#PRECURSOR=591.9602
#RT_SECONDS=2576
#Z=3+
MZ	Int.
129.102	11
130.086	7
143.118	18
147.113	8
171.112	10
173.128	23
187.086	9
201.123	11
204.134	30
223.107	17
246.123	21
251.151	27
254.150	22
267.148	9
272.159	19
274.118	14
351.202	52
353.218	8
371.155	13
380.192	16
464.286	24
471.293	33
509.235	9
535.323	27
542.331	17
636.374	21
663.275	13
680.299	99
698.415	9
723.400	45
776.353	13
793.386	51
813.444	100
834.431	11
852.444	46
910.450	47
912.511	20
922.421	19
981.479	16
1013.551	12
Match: LHEEGNLEESTALFGK 99%
Modifications: none
Monoisotopic mass: 1772.8581 Da
Matched intensity: 56%
Bond coverage: 13 of 15
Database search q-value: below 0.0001
Source protein: Uncharacterized protein (SMACR_00440, A0A8S8ZSG3)
Location: 231-246
Protein's organism: Sordaria macrospora
Neutral mass: 1772.859 Da
Fragment annotation: y1 at 147.113; y2 at 204.134; y3 at 351.202; y4 at 464.286; y5 at 535.323; y6 at 636.374; y7 at 723.400; y8 at 852.444; y9 at 981.479; b2 at 251.151; b3 at 380.192; b4 at 509.235; b6 at 680.299; b7 at 793.386; b8 at 922.421; y1-H2O at 129.102; y1-NH3 at 130.086; y8-H2O at 834.431; b6-NH3 at 663.275; b7-NH3 at 776.353

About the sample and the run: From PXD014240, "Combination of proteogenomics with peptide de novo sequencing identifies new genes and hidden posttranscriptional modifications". Sample from Sordaria macrospora. Sample conditions: strain: R19027 (wild type); genotype: wild type; genome: PRJNA391581; material: mycelium; time: 7 days; medium: BMM liquid medium; method: trypsin digestion, pH 8. The proteins underwent trypsin digestion.